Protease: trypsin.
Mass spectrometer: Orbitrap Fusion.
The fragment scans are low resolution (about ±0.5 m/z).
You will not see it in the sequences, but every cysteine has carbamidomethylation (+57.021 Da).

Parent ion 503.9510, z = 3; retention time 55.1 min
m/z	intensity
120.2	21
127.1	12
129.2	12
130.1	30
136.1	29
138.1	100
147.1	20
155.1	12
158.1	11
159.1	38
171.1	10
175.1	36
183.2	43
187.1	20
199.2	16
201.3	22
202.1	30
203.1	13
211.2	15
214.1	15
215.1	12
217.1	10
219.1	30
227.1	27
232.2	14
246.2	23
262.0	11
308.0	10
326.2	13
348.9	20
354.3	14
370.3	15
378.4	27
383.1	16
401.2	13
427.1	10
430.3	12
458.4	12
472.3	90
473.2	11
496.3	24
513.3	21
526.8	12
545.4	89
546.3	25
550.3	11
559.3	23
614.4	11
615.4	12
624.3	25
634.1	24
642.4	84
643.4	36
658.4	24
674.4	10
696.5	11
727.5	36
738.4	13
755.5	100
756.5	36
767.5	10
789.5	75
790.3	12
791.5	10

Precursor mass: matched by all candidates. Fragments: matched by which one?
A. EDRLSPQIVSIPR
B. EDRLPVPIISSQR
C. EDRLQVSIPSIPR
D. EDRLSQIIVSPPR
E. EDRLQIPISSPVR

E: EDRLQIPISSPVR. The b and y ion matches total 5 for A, 3 for B, 6 for C, 4 for D and 12 for E.

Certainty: almost certain, 99%
Annotated peaks:
* 175.1 = y1
* 458.4 = y4
* 545.4 = y5
* 658.4 = y6
* 401.2 = b3
* 201.3 = b3^2+
* 642.4 = b5
* 526.8 = b9^2+
* 158.1 = y1-17
* 354.3 = y3-17
* 227.1 = b2-18
* 383.1 = b3-18
* 496.3 = b4-18
* 614.4 = a5
* 378.4 = y7^2+ or b6^2+
* 738.4 = y7-17 or b6-17
* 755.5 = y7 or b6
* 546.3 = y5 13C
* 643.4 = b5 13C